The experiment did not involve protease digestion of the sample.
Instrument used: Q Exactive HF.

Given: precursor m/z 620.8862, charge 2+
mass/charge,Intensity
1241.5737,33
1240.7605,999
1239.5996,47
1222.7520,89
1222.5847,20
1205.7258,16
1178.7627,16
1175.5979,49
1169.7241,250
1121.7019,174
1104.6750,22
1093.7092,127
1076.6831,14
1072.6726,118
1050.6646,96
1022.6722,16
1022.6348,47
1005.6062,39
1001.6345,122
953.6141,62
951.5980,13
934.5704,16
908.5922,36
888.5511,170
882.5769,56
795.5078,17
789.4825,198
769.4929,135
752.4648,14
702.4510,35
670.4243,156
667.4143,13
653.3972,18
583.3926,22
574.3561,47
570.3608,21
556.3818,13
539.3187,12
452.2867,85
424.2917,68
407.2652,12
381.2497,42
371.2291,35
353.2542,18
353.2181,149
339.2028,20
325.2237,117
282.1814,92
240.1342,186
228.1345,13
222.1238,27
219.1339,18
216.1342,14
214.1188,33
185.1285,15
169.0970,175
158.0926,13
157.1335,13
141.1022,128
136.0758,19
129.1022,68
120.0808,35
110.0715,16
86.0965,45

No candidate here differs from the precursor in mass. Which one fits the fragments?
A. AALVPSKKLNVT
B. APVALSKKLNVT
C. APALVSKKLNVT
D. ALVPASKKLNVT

Candidate C, APALVSKKLNVT. Matched b and y ions by option: 12 for A, 15 for B, 18 for C and 14 for D.

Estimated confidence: confident
Interpreted peaks: y2 = 219.13, y5 = 574.36, y6 = 702.45, y7 = 789.48, y8 = 888.55, y9 = 1001.63, y10 = 1072.67, y11 = 1169.72, b2 = 169.10, b3 = 240.13, b4 = 353.22, b5 = 452.29, b6 = 539.32, b7 = 667.41, b8 = 795.51, b9 = 908.59, b10 = 1022.63, b11 = 1121.70, b3-18 = 222.12, b10-17 = 1005.61, b11-17 = 1104.68, a2 = 141.10, a4 = 325.22, a5 = 424.29, a11 = 1093.71, precursor = 1240.76, internal-AL-28 = 157.13, internal-AL = 185.13, internal-NV = 214.12, internal-SK = 216.13, internal-LN = 228.13, internal-PAL = 282.18, internal-ALVS = 371.23, internal-PALV = 381.25, immonium L/I = 86.10